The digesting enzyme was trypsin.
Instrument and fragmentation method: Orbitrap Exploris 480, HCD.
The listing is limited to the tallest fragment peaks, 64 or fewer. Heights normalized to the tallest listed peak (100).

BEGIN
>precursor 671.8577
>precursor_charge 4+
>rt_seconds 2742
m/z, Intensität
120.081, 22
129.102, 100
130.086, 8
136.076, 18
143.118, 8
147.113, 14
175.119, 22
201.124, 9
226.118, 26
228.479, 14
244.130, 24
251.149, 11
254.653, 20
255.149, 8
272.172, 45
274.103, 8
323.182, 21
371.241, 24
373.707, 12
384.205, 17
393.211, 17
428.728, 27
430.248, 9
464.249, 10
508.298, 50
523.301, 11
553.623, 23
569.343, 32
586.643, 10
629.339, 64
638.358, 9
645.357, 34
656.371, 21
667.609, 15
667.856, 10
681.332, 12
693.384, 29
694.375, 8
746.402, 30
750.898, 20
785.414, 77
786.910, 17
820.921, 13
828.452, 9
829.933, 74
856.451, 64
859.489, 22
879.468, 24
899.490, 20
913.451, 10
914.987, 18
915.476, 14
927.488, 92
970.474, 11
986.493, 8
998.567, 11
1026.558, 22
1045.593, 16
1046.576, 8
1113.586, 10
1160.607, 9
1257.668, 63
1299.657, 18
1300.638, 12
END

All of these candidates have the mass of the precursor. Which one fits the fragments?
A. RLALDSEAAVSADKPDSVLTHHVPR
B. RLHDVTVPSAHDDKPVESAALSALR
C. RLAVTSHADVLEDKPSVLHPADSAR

Best fit: A

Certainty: confident, 99%
Fragment ions:
  175.119 y1
  272.172 y2
  371.241 y3
  508.298 y4
  254.653 y4²⁺
  645.357 y5
  323.182 y5²⁺
  746.402 y6
  373.707 y6²⁺
  859.489 y7
  430.248 y7²⁺
  1045.593 y9
  523.301 y9²⁺
  1160.607 y10
  1257.668 y11
  629.339 y11²⁺
  693.384 y12²⁺
  750.898 y13²⁺
  829.933 y15²⁺
  553.623 y15³⁺
  879.468 y16²⁺
  586.643 y16³⁺
  914.987 y17²⁺
  569.343 b5
  656.371 b6
  785.414 b7
  393.211 b7²⁺
  856.451 b8
  428.728 b8²⁺
  927.488 b9
  464.249 b9²⁺
  1026.558 b10
  1113.586 b11
  1299.657 b13
  255.149 y2-NH3
  820.921 y15-H2O²⁺
  638.358 b6-H2O
  384.205 b7-H2O²⁺
  828.452 a8
  899.490 a9
  998.567 a10
  667.609 precursor-NH3⁴⁺
  244.130 int DK
  274.103 int SAD
  667.856 precursor-NH3⁴⁺ M+1